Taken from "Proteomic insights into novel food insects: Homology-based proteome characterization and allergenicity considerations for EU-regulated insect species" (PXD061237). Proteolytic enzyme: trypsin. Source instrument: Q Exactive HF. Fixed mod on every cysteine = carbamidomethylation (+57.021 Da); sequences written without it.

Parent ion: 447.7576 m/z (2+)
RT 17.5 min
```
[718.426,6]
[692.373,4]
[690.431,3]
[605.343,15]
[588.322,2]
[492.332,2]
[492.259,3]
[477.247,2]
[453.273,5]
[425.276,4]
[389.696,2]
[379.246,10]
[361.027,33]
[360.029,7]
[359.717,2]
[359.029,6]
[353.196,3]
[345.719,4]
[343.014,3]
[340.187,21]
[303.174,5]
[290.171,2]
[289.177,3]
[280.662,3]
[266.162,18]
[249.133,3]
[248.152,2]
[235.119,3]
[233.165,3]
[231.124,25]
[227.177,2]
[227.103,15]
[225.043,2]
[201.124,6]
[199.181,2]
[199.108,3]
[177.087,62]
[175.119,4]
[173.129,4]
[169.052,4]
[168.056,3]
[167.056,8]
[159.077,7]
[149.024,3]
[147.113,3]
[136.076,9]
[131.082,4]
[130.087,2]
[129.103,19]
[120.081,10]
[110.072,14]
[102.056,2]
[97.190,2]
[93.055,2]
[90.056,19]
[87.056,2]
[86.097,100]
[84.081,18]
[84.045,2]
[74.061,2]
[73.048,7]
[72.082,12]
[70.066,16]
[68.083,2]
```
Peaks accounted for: 90.06 y1+, 177.09 y2+, 290.17 y3+, 266.16 b2+, 492.26 b4+, 605.34 b5+, 303.17 b5++, 718.43 b6+, 359.72 b6++, 159.08 y2-H2O+, 248.15 b2-H2O+, 249.13 b2-NH3+, 690.43 a6+, 173.13 internal LS-CO, 199.11 internal PE-CO, 199.18 internal LL-CO, 201.12 internal LS, 227.10 internal PE, 227.18 internal LL, 235.12 internal HP, 340.19 internal PEL, 453.27 internal PELL, 477.25 internal HPEL, 70.07 imm. P, 84.05 imm. E-H2O, 84.08 imm. K-NH3, 86.10 imm. L/I, 102.06 imm. E, 110.07 imm. H
Possible sequences:
1. KHPELLSA (0.99)
Error: +4.0 ppm; Bond coverage: 5 of 7; Precursor neutral mass: 893.501 Da